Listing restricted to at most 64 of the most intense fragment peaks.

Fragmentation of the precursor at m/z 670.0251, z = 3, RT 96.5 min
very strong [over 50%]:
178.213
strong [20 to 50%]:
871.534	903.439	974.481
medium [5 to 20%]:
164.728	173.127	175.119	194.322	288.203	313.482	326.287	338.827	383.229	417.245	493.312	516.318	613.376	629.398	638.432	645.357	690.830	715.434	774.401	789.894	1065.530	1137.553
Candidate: SLK(gg)TILTYAEEDLELR (confidence 0.99)
Mods: a diglycine remnant of ubiquitin on K3
Monoisotopic mass: 2007.0524 Da
Precursor error: +0.5 ppm
Bond coverage: 8 of 15
From protein: Dedicator of cytokinesis protein 7 (DOCK7, Q96N67)
Residues: 1619-1634
Measured neutral mass: 2007.053 Da
Order not fixed by the main ion series: S1-T7, D12-L13
Labelled peaks:
175.119: y1
288.203: y2
417.245: y3
645.357: y5
774.401: y6
903.439: y7
974.481: y8
1137.553: y9
871.534: b7
173.127: a2

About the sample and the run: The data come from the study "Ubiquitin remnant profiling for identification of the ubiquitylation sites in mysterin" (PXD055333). Material from Homo sapiens was analysed. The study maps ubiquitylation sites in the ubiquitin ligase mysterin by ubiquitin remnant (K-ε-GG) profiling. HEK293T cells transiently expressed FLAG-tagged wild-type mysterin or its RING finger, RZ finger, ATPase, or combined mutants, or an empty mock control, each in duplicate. Sample details: strain: HEK293T; material: cells; genotype: mysterin wild type overexpression; extract: K-ε-GG ubiquitin remnant peptide enrichment. The digesting enzyme was trypsin. How were the spectra acquired? On Orbitrap Fusion Lumos, using HCD.